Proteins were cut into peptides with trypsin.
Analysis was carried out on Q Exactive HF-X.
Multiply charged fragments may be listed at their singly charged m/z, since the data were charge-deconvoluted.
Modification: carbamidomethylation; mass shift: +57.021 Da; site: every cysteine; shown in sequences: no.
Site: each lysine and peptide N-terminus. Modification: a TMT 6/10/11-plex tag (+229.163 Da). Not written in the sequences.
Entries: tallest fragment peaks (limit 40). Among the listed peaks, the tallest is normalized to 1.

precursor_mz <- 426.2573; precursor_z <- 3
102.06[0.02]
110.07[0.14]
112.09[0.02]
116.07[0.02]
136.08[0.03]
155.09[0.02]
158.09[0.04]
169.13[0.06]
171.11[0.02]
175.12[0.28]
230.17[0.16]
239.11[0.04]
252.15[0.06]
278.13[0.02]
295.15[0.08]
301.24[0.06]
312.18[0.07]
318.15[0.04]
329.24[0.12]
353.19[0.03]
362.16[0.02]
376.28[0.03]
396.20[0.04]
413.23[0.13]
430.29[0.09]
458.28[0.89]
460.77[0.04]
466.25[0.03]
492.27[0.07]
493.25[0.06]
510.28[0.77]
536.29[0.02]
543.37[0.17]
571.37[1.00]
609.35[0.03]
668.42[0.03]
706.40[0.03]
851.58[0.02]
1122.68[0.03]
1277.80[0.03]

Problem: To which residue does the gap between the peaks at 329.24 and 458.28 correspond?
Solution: The gap comes to 129.04. The residue that fits is glutamate (E), residue mass 129.04.

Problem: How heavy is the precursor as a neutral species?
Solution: A neutral mass of 1275.750 Da follows from (m/z − 1.00728) × 3.

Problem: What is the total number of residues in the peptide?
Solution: Residue count: 9.

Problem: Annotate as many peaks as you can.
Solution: 102.06: Imm-E | 110.07: Imm-H | 112.09: Imm-R-NH3 | 158.09: y1-NH3+ | 175.12: y1+ | 230.17: tag ion | 239.11: int. TH | 295.15: y2-NH3+ | 301.24: a1+ | 312.18: y2+ | 329.24: b1+ | 396.20: y3-NH3+ | 413.23: y3+ | 430.29: a2+ | 458.28: b2+ | 466.25: y8-NH3++ | 492.27: y4-H2O+ | 493.25: y4-NH3+ | 510.28: y4+ | 543.37: a3+ | 571.37: b3+ | 609.35: y5+ | 668.42: b4+ | 706.40: y6+

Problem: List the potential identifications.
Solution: VELPVPTHR 0.99